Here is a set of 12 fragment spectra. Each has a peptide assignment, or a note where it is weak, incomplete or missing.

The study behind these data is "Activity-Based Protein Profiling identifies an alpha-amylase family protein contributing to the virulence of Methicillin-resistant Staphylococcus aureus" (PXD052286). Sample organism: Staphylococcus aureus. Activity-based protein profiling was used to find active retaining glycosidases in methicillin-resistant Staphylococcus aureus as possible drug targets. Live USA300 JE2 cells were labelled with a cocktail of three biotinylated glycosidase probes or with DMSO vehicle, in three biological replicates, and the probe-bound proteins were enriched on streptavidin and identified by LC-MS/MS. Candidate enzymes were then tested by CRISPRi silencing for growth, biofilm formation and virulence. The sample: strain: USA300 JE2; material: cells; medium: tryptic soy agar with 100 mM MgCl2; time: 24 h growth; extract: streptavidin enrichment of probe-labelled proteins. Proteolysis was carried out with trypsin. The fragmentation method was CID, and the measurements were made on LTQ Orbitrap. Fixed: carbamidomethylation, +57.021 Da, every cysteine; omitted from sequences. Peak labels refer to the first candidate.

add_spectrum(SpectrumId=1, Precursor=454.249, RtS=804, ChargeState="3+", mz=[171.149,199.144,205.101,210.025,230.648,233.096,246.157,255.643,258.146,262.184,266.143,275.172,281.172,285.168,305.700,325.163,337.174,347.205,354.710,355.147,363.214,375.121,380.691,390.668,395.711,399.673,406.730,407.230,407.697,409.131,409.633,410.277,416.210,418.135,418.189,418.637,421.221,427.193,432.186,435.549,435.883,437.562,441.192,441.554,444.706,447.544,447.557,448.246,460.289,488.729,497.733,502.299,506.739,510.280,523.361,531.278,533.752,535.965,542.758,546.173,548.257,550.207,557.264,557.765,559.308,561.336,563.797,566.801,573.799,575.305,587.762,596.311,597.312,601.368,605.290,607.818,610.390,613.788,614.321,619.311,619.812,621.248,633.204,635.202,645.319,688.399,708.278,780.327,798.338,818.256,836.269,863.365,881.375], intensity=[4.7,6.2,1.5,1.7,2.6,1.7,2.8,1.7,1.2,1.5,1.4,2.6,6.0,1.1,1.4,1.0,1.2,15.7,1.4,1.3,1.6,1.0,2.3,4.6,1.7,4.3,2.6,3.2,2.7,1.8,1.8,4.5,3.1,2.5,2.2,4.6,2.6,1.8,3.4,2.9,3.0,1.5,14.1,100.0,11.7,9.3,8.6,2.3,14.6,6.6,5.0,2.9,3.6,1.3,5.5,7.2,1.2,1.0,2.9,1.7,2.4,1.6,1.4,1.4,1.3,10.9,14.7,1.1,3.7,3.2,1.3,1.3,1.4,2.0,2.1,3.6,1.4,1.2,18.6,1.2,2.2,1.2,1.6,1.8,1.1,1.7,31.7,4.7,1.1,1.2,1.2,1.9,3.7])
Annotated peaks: 275.172 y2; 502.299 y4; 601.368 y5; 688.399 y6; 285.168 b2; 510.280 b4; 255.643 b4²⁺; 337.174 b5²⁺; 380.691 b6²⁺; 607.818 b10²⁺; 258.146 y2-NH3; 421.221 b7-H2O²⁺; 448.246 p-H2O³⁺
ID: RQPQYSVQVQK
Confidence: highly likely
Modifications: none
Share of listed intensity explained: 6%
Residues the ladder does not order: R1-Q2, P3-Q4, Q8-V9

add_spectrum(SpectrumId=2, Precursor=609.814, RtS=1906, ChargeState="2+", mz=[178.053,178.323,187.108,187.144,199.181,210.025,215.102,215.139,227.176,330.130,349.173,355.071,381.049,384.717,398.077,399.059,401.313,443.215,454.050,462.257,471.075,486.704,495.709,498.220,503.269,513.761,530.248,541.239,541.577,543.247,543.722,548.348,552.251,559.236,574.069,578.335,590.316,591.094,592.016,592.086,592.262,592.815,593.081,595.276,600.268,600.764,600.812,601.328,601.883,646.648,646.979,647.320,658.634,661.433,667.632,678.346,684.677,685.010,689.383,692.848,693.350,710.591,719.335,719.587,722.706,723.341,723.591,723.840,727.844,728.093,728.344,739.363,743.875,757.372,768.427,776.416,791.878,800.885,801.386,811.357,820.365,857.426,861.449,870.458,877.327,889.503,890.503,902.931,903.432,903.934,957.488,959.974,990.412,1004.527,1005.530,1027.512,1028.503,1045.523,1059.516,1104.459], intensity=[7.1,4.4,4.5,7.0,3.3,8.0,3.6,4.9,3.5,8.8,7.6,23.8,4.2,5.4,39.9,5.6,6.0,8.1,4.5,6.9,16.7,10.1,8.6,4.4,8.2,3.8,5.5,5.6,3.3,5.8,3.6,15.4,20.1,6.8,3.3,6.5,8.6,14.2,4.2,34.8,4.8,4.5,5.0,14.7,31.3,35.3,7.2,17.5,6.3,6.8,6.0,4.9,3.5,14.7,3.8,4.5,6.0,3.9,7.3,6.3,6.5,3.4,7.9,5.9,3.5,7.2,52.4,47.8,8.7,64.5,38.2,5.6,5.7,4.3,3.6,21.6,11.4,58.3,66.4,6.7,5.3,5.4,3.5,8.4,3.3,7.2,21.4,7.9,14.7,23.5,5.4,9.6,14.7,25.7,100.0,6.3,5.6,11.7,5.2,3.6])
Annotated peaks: 349.173 y3; 462.257 y4; 590.316 y5; 689.383 y6; 776.416 y7; 889.503 y8; 1004.527 y9; 215.102 b2; 330.130 b3; 443.215 b4; 530.248 b5; 757.372 b7; 870.458 b8; 957.488 b9; 739.363 b7-H2O; 187.108 a2; 600.812 p-H2O²⁺
ID: DVDLSVQLSDK
Confidence: highly likely
Modifications: none
Share of listed intensity explained: 12%
Source protein: Inosine-5'-monophosphate dehydrogenase (guaB, P65169)
Taxon: Staphylococcus aureus
Residues the ladder does not order: D1-V2, D10-K11

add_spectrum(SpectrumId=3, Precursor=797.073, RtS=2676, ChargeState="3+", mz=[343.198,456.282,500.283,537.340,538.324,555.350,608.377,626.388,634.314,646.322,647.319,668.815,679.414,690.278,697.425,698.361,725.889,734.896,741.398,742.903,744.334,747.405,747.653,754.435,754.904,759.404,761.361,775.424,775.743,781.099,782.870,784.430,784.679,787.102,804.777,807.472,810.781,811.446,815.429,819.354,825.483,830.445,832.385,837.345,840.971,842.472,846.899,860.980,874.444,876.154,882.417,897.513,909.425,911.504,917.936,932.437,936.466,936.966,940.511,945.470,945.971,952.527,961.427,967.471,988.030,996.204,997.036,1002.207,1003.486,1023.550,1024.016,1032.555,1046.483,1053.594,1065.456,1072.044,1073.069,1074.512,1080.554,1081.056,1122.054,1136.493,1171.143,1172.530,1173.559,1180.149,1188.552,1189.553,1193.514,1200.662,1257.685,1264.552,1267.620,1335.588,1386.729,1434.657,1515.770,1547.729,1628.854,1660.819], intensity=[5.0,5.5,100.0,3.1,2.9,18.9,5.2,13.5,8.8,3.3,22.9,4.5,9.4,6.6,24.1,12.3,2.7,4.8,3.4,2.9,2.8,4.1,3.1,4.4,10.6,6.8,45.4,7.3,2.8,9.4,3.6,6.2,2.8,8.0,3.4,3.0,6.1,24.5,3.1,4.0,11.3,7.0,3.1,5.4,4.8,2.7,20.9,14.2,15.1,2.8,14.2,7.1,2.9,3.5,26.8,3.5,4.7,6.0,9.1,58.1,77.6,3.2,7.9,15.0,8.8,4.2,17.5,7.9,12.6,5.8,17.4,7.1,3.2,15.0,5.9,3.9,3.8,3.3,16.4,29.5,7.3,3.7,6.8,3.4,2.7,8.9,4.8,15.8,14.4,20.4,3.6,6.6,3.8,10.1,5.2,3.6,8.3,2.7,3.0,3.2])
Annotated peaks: 500.283 y4; 647.319 y5; 761.361 y6; 874.444 y7; 1003.486 y8; 1189.553 y10; 668.815 y11²⁺; 782.870 y13²⁺; 846.899 y15²⁺; 882.417 y16²⁺; 917.936 y17²⁺; 967.471 y18²⁺; 1024.016 y19²⁺; 1080.554 y20²⁺; 343.198 b3; 456.282 b4; 555.350 b5; 626.388 b6; 697.425 b7; 825.483 b9; 940.511 b10; 1053.594 b11; 1200.662 b12; 1257.685 b13; 1386.729 b14; 1515.770 b15; 1628.854 b16; 744.334 y6-NH3; 1172.530 y10-NH3; 909.425 y17-NH3²⁺; 1072.044 y20-NH3²⁺; 537.340 b5-H2O; 538.324 b5-NH3; 608.377 b6-H2O; 679.414 b7-H2O; 807.472 b9-H2O; 775.743 p-CH4SO³⁺; 1081.056 y20²⁺ iso1
ID: TQILVAAGADLFGEEINM(+15.99)PQQK
Confidence: almost certain
Modifications: oxidation on M18
Share of listed intensity explained: 52%
Source protein: Pyruvate carboxylase (pycA, A0A0H3JRU9)
Taxon: Staphylococcus aureus
Residues the ladder does not order: T1-Q2, G8-A9, P19-K22

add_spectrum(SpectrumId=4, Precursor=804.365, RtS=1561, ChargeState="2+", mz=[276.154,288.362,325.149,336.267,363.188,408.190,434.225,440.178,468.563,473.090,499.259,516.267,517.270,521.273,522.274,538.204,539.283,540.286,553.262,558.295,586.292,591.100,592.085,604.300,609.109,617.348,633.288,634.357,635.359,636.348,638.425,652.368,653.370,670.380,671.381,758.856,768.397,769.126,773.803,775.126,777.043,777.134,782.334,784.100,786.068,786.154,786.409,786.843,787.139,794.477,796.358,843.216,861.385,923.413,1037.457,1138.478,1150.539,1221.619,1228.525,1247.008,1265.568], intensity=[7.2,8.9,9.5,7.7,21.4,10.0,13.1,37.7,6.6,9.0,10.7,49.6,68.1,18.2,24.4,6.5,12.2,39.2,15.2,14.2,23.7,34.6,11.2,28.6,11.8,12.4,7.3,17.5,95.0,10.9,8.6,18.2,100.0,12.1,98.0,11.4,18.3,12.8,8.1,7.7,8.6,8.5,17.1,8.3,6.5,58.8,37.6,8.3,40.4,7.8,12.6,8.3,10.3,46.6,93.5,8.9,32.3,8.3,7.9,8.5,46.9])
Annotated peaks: 276.154 y2; 363.188 y3; 434.225 y4; 923.413 y8; 1037.457 y9; 1150.539 y10; 1265.568 y11; 633.288 y11²⁺; 325.149 b4-H2O; 440.178 b5-H2O; 553.262 b6-H2O; 782.334 b8-H2O; 1228.525 b12-NH3
ID: EGGVDLNDCTLASEK
Confidence: almost certain
Modifications: only the fixed ones
Share of listed intensity explained: 25%
Source protein: Ribosome maturation factor RimP (rimP, P67220)
Taxon: Staphylococcus aureus
Residues the ladder does not order: E1-V4, D8-L11, E14-K15

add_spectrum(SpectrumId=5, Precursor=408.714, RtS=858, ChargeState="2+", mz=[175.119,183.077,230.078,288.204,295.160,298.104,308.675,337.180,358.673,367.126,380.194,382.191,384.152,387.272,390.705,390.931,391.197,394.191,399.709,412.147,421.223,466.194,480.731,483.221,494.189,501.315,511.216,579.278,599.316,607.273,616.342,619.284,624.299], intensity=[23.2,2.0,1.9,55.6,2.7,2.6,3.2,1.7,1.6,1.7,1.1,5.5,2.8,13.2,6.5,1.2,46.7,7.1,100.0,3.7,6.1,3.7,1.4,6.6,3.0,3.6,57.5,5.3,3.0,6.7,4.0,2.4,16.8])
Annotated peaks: 175.119 y1; 288.204 y2; 387.272 y3; 501.315 y4; 616.342 y5; 308.675 y5²⁺; 599.316 y5-NH3; 183.077 b2-H2O; 298.104 b3-H2O; 412.147 b4-H2O; 511.216 b5-H2O; 624.299 b6-H2O; 399.709 p-H2O²⁺; 230.078 internal DN
ID: EADNVLR
Confidence: almost certain
Modifications: none
Share of listed intensity explained: 72%
Residues the ladder does not order: E1-A2

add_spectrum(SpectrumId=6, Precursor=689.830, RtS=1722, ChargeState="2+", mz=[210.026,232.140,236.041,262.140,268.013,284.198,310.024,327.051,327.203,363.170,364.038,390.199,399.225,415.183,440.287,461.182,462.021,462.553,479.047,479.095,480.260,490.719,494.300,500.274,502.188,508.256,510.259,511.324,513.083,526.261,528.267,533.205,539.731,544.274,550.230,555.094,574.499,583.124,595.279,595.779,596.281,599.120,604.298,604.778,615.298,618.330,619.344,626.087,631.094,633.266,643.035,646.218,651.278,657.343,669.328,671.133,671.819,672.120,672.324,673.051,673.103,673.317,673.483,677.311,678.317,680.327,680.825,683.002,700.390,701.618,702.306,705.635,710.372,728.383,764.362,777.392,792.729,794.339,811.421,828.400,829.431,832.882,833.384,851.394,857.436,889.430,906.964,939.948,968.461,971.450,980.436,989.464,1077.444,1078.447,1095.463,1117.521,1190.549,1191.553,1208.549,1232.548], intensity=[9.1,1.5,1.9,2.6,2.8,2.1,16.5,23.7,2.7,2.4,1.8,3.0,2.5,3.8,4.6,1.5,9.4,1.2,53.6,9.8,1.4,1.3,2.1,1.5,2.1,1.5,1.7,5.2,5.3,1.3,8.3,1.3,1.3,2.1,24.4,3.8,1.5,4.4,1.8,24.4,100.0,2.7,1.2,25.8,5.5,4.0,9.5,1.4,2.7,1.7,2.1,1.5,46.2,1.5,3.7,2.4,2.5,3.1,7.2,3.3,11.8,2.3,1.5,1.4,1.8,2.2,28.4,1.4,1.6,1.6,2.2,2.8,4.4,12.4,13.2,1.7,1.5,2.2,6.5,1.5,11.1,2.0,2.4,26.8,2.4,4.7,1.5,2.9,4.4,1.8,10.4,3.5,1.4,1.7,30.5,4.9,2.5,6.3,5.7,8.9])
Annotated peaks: 262.140 y2; 390.199 y3; 550.230 y4; 651.278 y5; 764.362 y6; 851.394 y7; 980.436 y8; 490.719 y8²⁺; 1095.463 y9; 1208.549 y10; 604.778 y10²⁺; 284.198 b3; 399.225 b4; 528.267 b5; 615.298 b6; 728.383 b7; 829.431 b8; 989.464 b9; 1117.521 b10; 1232.548 b11; 533.205 y4-NH3; 633.266 y5-H2O; 833.384 y7-H2O; 1077.444 y9-H2O; 1078.447 y9-NH3; 595.779 y10-H2O²⁺; 510.259 b5-H2O; 710.372 b7-H2O; 811.421 b8-H2O; 971.450 b9-H2O; 500.274 a5; 700.390 a7; 680.825 p-H2O²⁺
ID: GLIDESLTCQDK
Confidence: almost certain
Modifications: only the fixed ones
Share of listed intensity explained: 46%
Residues the ladder does not order: G1-L2

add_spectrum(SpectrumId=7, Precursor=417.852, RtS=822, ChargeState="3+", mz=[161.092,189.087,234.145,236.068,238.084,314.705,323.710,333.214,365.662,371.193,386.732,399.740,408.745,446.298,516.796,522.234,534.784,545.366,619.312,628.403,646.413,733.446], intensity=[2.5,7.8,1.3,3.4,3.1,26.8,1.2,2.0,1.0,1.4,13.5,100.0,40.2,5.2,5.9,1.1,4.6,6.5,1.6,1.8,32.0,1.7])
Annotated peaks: 522.234 y4; 365.662 b6²⁺
ID: NHSEYVTDMR
Confidence: about even

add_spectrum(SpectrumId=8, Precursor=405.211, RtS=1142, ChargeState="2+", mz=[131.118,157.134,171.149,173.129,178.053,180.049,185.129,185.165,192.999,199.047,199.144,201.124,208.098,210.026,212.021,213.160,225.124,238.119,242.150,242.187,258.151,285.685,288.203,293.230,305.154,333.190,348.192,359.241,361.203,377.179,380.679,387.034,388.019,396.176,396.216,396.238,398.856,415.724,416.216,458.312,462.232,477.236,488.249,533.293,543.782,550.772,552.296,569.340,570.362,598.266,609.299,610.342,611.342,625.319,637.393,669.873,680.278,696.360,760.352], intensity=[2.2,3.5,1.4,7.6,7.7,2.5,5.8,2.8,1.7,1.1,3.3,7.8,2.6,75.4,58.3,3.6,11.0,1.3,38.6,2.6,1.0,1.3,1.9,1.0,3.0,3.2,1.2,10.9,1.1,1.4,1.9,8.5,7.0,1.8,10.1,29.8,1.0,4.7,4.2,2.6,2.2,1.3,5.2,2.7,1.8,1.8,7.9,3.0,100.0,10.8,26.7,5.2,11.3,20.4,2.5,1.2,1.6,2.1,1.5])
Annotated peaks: 333.190 y3; 462.232 y4; 609.299 y5; 305.154 y5²⁺; 201.124 b2; 348.192 b3; 477.236 b4; 173.129 a2
ID: SIFESAR
Confidence: more likely than not

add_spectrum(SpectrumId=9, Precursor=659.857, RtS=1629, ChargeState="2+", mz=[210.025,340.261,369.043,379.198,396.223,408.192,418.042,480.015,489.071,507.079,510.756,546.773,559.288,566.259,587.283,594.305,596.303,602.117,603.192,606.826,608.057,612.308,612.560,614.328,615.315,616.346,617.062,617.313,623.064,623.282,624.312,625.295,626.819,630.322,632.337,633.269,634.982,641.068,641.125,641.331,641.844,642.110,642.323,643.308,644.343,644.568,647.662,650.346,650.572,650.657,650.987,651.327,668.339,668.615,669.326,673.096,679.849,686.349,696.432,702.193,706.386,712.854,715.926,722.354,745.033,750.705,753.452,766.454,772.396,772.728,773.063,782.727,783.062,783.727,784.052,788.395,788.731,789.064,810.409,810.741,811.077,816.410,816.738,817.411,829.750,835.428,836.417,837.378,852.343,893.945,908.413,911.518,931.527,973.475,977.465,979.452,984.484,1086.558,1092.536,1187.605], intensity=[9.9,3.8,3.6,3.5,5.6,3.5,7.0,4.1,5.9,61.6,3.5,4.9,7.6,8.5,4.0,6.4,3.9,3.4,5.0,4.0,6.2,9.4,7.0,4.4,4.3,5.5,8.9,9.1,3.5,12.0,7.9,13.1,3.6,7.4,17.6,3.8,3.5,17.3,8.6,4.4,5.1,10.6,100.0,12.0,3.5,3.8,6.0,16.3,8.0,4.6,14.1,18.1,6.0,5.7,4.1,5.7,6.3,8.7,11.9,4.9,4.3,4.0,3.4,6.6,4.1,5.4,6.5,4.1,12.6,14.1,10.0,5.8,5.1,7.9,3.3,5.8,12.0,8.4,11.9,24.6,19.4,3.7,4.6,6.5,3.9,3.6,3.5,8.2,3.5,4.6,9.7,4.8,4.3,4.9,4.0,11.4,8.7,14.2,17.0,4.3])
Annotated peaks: 408.192 y3; 566.259 y5; 623.282 y6; 722.354 y7; 837.378 y8; 908.413 y9; 979.452 y10; 1092.536 y11; 546.773 y11²⁺; 340.261 b3; 696.432 b7; 753.452 b8; 911.518 b10; 1187.605 y12-H2O; 594.305 y12-H2O²⁺
ID: IILAADVGGTTCK
Confidence: highly likely
Modifications: only the fixed ones
Share of listed intensity explained: 14%
Residues the ladder does not order: G9-T10, T11-K13

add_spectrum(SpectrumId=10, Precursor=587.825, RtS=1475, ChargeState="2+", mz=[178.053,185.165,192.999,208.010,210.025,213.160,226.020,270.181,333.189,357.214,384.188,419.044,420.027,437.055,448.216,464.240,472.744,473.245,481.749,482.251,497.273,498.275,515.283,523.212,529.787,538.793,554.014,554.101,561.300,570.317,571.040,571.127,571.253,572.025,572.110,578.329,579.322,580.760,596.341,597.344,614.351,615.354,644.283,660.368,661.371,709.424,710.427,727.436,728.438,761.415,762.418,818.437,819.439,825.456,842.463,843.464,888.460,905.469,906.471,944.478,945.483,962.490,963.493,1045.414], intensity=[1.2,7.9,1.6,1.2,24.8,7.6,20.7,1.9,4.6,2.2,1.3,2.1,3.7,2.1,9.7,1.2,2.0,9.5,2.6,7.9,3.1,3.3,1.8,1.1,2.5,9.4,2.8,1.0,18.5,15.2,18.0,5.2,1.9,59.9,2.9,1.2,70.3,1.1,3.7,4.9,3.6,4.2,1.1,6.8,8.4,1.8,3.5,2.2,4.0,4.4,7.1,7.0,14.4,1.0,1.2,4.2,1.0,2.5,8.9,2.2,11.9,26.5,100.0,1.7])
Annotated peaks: 333.189 y3; 448.216 y4; 561.300 y5; 660.368 y6; 761.415 y7; 818.437 y8; 905.469 y9; 962.490 y10; 481.749 y10²⁺; 213.160 b2; 270.181 b3; 357.214 b4; 515.283 b6; 614.351 b7; 727.436 b8; 842.463 b9; 944.478 y10-H2O; 472.744 y10-H2O²⁺; 497.273 b6-H2O; 596.341 b7-H2O; 709.424 b8-H2O; 185.165 a2
ID: VIGSGTVLDSAR
Confidence: almost certain
Modifications: none
Share of listed intensity explained: 22%
Source protein: L-lactate dehydrogenase 2 (ldh2, P65258)
Taxon: Staphylococcus aureus
Residues the ladder does not order: V1-I2, S10-R12

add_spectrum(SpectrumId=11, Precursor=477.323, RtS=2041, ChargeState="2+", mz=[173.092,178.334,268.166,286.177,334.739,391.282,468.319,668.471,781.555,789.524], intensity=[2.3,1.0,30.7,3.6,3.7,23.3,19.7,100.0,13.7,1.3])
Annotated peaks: 668.471 y6; 334.739 y6²⁺; 781.555 y7; 391.282 y7²⁺; 173.092 b2; 286.177 b3; 268.166 b3-H2O; 789.524 b8-H2O; 468.319 p-H2O²⁺
ID: ATIPVLIVK
Confidence: highly likely
Modifications: none
Share of listed intensity explained: 99%
Residues the ladder does not order: A1-T2, P4-K9

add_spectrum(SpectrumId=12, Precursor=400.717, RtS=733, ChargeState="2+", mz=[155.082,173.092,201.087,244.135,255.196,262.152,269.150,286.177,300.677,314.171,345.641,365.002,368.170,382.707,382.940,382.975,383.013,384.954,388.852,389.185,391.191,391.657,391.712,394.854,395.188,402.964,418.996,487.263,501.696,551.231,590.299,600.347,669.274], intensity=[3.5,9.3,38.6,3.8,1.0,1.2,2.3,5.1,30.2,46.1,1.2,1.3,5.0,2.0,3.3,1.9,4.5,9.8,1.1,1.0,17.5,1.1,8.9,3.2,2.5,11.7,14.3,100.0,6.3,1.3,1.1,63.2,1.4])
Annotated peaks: 262.152 y2; 487.263 y4; 244.135 y4²⁺; 600.347 y5; 300.677 y5²⁺; 201.087 b2; 314.171 b3; 173.092 a2; 286.177 a3; 391.712 p-H2O²⁺
ID: AELPQSR
Confidence: more likely than not